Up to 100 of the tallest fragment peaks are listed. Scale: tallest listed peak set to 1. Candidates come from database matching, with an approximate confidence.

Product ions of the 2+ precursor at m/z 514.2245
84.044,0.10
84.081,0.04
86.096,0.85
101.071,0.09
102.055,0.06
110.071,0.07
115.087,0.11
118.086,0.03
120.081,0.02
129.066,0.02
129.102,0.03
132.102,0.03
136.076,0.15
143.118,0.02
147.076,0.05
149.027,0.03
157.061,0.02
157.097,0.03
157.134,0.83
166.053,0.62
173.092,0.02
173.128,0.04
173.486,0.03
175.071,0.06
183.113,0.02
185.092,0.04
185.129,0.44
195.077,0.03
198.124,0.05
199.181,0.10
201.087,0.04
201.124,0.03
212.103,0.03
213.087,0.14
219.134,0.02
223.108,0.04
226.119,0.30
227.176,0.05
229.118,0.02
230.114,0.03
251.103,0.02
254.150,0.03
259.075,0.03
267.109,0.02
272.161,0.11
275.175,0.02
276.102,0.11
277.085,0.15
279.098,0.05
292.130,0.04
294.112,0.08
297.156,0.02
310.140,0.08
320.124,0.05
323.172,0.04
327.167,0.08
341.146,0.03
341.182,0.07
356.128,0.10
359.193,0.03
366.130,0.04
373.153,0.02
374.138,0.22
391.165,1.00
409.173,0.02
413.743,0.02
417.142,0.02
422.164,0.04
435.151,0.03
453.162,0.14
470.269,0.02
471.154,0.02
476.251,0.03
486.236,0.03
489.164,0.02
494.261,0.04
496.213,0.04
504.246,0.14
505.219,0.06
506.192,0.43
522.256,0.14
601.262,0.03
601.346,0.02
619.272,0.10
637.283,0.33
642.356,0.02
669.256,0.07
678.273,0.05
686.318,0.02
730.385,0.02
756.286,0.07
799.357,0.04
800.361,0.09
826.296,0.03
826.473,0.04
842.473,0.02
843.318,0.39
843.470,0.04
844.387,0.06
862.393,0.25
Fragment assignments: 166.053 is y1, 294.112 is y2, 391.165 is y3, 506.192 is y4, 669.256 is y5, 756.286 is y6, 843.318 is y7, 185.129 is b2, 272.161 is b3, 359.193 is b4, 522.256 is b5, 637.283 is b6, 862.393 is b8, 102.055 is y1-CH4SO, 230.114 is y2-CH4SO, 276.102 is y2-H2O, 277.085 is y2-NH3, 327.167 is y3-CH4SO, 373.153 is y3-H2O, 374.138 is y3-NH3, 489.164 is y4-NH3, 826.296 is y7-NH3, 254.150 is b3-H2O, 341.182 is b4-H2O, 504.246 is b5-H2O, 619.272 is b6-H2O, 844.387 is b8-H2O, 157.134 is a2, 494.261 is a5, 505.219 is precursor-H2O++, 147.076 is SS-CO internal, 157.061 is SS-H2O internal, 173.128 is LS-CO internal, 175.071 is SS internal, 183.113 is LS-H2O internal, 185.092 is DP-CO internal, 198.124 is PQ-CO internal, 201.124 is LS internal, 213.087 is DP internal, 223.108 is SY-CO internal, 226.119 is PQ internal, 251.103 is SY internal, 279.098 is YD internal, 341.146 is DPQ internal, 366.130 is SYD internal, 453.162 is SSYD internal, 84.044 is immonium Q-NH3, 86.096 is immonium L/I, 101.071 is immonium Q, 136.076 is immonium Y
Best hit: ALSSYDPQM(+15.99)
ID confidence: 99%
Mods: oxidation on M9; Molecular formula: C43H66N10O17S; Calculated monoisotopic mass: 1026.4328 Da; Bonds covered: 7 of 8; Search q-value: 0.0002; Species: Homo sapiens; Residues whose order the peaks leave open: A1-L2

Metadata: The specimen is from Homo sapiens. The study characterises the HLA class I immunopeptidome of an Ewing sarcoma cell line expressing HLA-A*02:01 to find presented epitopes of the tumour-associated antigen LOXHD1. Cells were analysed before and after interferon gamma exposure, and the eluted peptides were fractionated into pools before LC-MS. Sample details: run type: fraction series; strain: SK-N-MC expressing HLA-A*02:01; material: cells; health: Ewing sarcoma; treatment: interferon gamma; dose: 100 IU/mL; time: 24 h; extract: HLA class I peptides (bb7.2 immunoprecipitation); fraction: 5. Note that the peptides were measured with no protease digestion. Which instrument and fragmentation? Orbitrap Fusion and HCD.